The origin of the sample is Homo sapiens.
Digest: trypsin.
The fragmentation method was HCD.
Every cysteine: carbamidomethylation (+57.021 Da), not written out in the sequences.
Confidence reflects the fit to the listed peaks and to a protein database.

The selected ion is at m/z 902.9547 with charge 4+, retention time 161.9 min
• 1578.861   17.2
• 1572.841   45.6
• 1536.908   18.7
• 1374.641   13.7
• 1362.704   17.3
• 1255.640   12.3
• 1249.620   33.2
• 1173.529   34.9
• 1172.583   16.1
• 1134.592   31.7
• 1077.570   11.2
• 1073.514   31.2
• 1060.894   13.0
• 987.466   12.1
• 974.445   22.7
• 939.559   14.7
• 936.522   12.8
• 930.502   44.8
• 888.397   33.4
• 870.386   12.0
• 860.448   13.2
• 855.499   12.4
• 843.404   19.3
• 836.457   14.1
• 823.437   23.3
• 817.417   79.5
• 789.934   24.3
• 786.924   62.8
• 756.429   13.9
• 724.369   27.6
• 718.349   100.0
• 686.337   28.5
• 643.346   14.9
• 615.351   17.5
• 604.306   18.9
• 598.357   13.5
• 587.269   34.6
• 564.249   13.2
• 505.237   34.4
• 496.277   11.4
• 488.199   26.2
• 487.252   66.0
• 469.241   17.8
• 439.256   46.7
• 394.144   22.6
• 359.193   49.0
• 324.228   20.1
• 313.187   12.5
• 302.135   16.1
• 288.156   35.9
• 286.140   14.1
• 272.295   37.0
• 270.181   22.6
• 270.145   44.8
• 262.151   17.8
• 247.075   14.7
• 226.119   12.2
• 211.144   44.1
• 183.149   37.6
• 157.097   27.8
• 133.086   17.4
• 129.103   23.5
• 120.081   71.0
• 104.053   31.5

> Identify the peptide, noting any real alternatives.
SSLAQPQMMVVSDVADMFVPLLDGFLVNVNESR
Confidence in the match: almost certain, 99%

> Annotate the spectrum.
104.053 = M immonium; 120.081 = F immonium; 183.149 = int PL-28; 211.144 = int PL; 226.119 = int QP; 247.075 = int DM; 262.151 = y2; 270.145 = b3-18; 286.140 = int DVA; 288.156 = b3; 302.135 = int VSD; 313.187 = int LAQ; 324.228 = int PLL; 359.193 = b4; 394.144 = int DMF; 439.256 = int PLLD; 469.241 = b5-18; 487.252 = b5; 488.199 = int PQMM; 496.277 = int PLLDG; 505.237 = y4; 587.269 = int PQMMV; 604.306 = y5; 643.346 = int PLLDGF; 686.337 = int PQMMVV; 718.349 = y6; 786.924 = y14^2; 817.417 = y7; 836.457 = y15^2; 843.404 = b8; 930.502 = y8; 974.445 = b9; 1073.514 = b10; 1077.570 = y9; 1134.592 = y10; 1172.583 = b11; 1249.620 = y11; 1362.704 = y12; 1374.641 = b13; 1572.841 = y14

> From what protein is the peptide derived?
Protein transport protein Sec24C (SEC24C, P53992), residues 563 to 595.